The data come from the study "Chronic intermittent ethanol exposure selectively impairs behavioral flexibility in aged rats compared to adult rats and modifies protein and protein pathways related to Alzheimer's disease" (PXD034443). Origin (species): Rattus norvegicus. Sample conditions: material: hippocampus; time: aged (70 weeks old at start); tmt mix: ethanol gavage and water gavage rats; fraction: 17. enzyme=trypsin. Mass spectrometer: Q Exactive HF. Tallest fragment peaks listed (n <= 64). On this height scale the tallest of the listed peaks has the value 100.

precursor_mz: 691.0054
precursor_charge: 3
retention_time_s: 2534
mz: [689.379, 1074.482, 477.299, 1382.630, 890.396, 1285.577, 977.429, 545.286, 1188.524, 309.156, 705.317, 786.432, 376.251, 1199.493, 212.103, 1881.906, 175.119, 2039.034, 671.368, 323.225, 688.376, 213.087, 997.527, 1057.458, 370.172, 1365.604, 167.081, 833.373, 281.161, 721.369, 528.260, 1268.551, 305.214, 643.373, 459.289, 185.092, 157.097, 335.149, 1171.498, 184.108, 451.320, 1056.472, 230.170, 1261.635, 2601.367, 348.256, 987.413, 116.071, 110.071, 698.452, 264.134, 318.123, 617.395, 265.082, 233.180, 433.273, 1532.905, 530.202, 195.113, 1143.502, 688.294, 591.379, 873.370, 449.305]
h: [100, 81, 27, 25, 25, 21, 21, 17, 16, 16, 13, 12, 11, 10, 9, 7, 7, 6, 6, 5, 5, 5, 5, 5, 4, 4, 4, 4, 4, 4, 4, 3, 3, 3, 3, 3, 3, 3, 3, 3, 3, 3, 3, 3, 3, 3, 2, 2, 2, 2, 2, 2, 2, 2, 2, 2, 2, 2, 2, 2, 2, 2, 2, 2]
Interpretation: (+304.21)-ATPDPPNPSGQC(+57.02)PIC(+57.02)R
Confidence: 99%
Formula: C80[13C]7H140N24[15N]2O28S2 | Theoretical neutral mass: 2069.9947 Da | Matched intensity: 85% | Backbone bonds with an ion: 13 of 15 | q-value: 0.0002 | Source protein: Mitochondrial ribosomal protein S18A (Mrps18a, Q6PDU2) | Location: 59-74 | Taxon: Rattus norvegicus | Precursor neutral mass: 2069.994 Da
Marked peaks:
int. PS-CO: 157.097
int. PS-H2O: 167.081
y1: 175.119
int. PN-CO: 184.108
int. PS: 185.092
int. PP: 195.113
int. PN: 212.103
int. PD: 213.087
whole tag: 305.214
int. PPN: 309.156
y2-NH3: 318.123
y2: 335.149
a1: 348.256
int. PSGQ: 370.172
b1: 376.251
a2: 449.305
b2-H2O: 459.289
b2: 477.299
y4-NH3: 528.260
int. PSGQC(+57.02): 530.202
y4: 545.286
b4-H2O: 671.368
y5-NH3: 688.294
b4: 689.379
y5: 705.317
b5: 786.432
y6: 833.373
y7-NH3: 873.370
y7: 890.396
y8: 977.429
b7: 997.527
y9-H2O: 1056.472
y9-NH3: 1057.458
y9: 1074.482
y10-NH3: 1171.498
y10: 1188.524
y11-NH3: 1268.551
y11: 1285.577
y12-NH3: 1365.604
y12: 1382.630